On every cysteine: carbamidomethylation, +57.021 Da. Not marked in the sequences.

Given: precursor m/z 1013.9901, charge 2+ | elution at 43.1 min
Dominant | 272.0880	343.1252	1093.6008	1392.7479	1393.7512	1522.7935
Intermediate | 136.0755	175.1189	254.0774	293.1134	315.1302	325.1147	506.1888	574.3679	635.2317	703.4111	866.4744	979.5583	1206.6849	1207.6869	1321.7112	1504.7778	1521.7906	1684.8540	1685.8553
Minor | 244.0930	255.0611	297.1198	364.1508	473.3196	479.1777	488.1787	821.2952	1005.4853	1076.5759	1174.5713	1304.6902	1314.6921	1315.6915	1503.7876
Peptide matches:
- [Acetyl]-NDAYEADINLYETGLKR: 75%
Precursor neutral mass: 2025.966 Da
Annotated peaks: 175.1189: y1 +R | 473.3196: y4 +GLK | 574.3679: y5 +T | 703.4111: y6 +E | 866.4744: y7 +Y | 979.5583: y8 +L | 1093.6008: y9 +N | 1206.6849: y10 +I | 1321.7112: y11 +D | 1392.7479: y12 +A | 1521.7906: y13 +E | 1684.8540: y14 +Y | 272.0880: b2 +[Acetyl]-ND | 343.1252: b3 +A | 506.1888: b4 +Y | 635.2317: b5 +E | 821.2952: b7 +AD | 1076.5759: y9-NH3 | 1304.6902: y11-NH3 | 1503.7876: y13-H2O | 1504.7778: y13-NH3 | 254.0774: b2-H2O | 255.0611: b2-NH3 | 325.1147: b3-H2O | 488.1787: b4-H2O | 244.0930: a2 | 315.1302: a3 | 1005.4853: precursor-NH3++ | 293.1134: int. YE | 364.1508: int. AYE | 479.1777: int. DAYE | 136.0755: Imm-Y | 1207.6869: y10 M+1 | 1393.7512: y12 M+1 | 1522.7935: y13 M+1 | 1685.8553: y14 M+1

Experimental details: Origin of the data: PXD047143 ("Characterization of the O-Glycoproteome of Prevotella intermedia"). Derived from Prevotella intermedia ATCC 25611 = DSM 20706. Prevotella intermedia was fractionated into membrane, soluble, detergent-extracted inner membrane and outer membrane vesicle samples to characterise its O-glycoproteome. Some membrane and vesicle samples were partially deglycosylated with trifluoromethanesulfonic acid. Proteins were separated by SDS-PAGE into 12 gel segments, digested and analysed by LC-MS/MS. The sample: strain: ATCC 25611. The peptides result from digestion with trypsin. The experiment used Orbitrap Fusion Lumos as its mass spectrometer.